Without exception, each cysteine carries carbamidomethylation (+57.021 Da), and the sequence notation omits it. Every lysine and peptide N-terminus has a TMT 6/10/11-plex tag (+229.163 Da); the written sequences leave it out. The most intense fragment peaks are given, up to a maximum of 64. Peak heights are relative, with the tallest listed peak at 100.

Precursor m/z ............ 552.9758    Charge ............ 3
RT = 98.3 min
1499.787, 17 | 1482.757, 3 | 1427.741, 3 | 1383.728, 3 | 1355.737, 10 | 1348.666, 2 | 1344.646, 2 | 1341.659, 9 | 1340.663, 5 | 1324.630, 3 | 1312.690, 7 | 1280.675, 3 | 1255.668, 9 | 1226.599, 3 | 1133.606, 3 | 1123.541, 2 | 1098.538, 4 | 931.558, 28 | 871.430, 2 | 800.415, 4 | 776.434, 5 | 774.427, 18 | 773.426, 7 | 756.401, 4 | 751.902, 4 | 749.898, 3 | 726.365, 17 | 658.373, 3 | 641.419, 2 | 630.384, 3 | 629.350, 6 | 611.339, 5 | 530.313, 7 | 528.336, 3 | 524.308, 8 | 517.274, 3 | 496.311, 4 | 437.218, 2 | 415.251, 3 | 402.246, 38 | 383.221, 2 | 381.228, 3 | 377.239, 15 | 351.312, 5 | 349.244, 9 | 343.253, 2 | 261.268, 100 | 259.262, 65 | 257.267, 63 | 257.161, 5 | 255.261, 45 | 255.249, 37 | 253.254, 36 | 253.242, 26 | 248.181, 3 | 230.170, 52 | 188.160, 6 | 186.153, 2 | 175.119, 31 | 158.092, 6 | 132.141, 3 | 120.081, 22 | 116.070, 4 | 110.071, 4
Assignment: FFSN[+0.9840]GKDGAVR (very strong, 99%)
Modified residues: deamidation on N4 | Chemical formula: C69[13C]8H119N17[15N]2O21 | Calculated mass: 1655.9037 Da | Precursor error: +1.1 ppm | Share of listed intensity explained: 35% | Bond coverage: 9 of 10 | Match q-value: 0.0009 | Taxon: Mytilus galloprovincialis | Residues whose order the peaks leave open: G5-K6
Fragment matches:
  120.081 immonium F
  158.092 y1-NH3
  175.119 y1
  230.170 cleaved tag
  257.161 y2-NH3
  349.244 a1
  377.239 b1
  402.246 y4
  496.311 a2
  517.274 y5
  524.308 b2
  530.313 internal N[+0.9840]GK
  611.339 b3
  726.365 b4
  931.558 y7
  1133.606 y9
  1255.668 b7
  1280.675 y10
  1312.690 b8
  1355.737 a9
  1383.728 b9

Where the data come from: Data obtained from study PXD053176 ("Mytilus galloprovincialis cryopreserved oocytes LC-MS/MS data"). The material is from Mytilus galloprovincialis. Recorded for this sample: material: oocytes; multiplexed conditions: seawater control, DMSO 1.5 M, ethylene glycol 1.5 M, each cryoprotectant with flash freezing or monitored slow freezing; fraction: 6. Proteolytic enzyme: trypsin. The instrument used was LTQ Orbitrap Elite.